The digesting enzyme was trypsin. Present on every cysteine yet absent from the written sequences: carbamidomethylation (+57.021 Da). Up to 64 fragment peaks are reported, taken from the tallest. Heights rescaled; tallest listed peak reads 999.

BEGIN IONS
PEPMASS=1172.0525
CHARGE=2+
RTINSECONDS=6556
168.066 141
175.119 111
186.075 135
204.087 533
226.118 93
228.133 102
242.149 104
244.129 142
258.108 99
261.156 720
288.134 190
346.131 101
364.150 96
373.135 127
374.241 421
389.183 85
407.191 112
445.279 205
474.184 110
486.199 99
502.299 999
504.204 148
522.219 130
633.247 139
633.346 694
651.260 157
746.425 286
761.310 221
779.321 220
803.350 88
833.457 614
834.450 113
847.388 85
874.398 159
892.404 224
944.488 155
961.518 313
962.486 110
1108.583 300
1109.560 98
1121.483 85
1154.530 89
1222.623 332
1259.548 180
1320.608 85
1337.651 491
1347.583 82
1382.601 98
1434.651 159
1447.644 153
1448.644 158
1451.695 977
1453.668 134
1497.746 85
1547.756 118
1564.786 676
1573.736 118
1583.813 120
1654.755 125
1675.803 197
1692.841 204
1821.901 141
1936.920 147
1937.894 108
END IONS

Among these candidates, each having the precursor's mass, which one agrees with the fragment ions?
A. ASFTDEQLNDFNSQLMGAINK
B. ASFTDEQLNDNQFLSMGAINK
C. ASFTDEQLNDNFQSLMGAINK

The peptide is ASFTDEQLNDNFQSLMGAINK (C). Matching b and y ions: 21 for A, 20 for B and 23 for C.

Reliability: secure, 99%
Interpreted peaks: internal-LN at 228.133; internal-QL at 242.149; y2-NH3 at 244.129; internal-EQ at 258.108; y2 at 261.156; b3-H2O at 288.134; internal-FTD at 364.150; internal-DEQ at 373.135; y3 at 374.241; b4-H2O at 389.183; b4 at 407.191; y4 at 445.279; internal-TDEQ at 474.184; y5 at 502.299; b5-H2O at 504.204; b5 at 522.219; b6-H2O at 633.247; y6 at 633.346; b6 at 651.260; y7 at 746.425; b7-H2O at 761.310; b7 at 779.321; y8 at 833.457; b8-H2O at 874.398; b8 at 892.404; y9-NH3 at 944.488; y9 at 961.518; y10 at 1108.583; b10 at 1121.483; y11 at 1222.623; y12-NH3 at 1320.608; y12 at 1337.651; b12 at 1382.601; y13-NH3 at 1434.651; y13 at 1451.695; y14-NH3 at 1547.756; y14 at 1564.786; y15-NH3 at 1675.803; y15 at 1692.841; y16 at 1821.901; y17 at 1936.920